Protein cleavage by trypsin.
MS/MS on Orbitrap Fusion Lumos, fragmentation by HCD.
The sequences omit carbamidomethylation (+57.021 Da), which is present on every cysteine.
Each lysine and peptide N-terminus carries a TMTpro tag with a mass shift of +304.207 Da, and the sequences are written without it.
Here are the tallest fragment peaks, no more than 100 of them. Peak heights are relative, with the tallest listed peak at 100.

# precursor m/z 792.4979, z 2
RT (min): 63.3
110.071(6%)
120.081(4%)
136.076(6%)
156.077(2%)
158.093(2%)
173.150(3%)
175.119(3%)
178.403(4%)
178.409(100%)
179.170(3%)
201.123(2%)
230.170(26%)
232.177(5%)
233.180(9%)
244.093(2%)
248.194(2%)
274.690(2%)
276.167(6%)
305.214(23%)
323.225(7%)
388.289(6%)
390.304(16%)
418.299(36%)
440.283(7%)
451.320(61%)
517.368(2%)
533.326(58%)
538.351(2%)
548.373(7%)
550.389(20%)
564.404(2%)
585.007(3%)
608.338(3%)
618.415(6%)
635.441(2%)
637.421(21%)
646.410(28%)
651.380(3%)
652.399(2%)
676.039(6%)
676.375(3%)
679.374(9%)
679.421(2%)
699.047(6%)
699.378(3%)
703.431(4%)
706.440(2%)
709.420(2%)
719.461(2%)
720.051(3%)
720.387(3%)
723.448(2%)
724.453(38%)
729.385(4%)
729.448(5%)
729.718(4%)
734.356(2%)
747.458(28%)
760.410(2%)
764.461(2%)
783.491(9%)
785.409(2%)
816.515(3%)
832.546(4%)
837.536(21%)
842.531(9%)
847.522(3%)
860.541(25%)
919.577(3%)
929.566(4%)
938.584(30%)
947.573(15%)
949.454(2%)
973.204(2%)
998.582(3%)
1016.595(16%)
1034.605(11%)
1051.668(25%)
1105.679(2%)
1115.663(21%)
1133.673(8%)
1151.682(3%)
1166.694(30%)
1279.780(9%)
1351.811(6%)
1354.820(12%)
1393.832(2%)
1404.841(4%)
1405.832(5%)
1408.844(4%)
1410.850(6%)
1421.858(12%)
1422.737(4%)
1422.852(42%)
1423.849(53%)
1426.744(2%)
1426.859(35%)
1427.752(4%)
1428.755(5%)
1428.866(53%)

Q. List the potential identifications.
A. IDITLSSVK
Probability: 99%
Not ruled out: -

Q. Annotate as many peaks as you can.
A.
201.123: internal LS
305.214: cleaved tag
390.304: a1
418.299: b1
451.320: y1
533.326: b2
550.389: y2
618.415: a3
637.421: y3
646.410: b3
706.440: y4-18
719.461: a4
724.453: y4
729.448: b4-18
747.458: b4
783.491: p-18^2
832.546: a5
837.536: y5
842.531: b5-18
860.541: b5
919.577: a6
929.566: b6-18
938.584: y6
947.573: b6
1016.595: b7-18
1034.605: b7
1051.668: y7
1105.679: a8
1115.663: b8-18
1133.673: b8
1166.694: y8

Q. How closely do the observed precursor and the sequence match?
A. Theoretical m/z = 792.4968, thus error = +1.4 ppm.

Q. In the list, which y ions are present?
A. y1, y2, y3, y4, y5, y6, y7 and y8.

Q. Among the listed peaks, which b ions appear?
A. b1, b2, b3, b4, b5, b6, b7 and b8.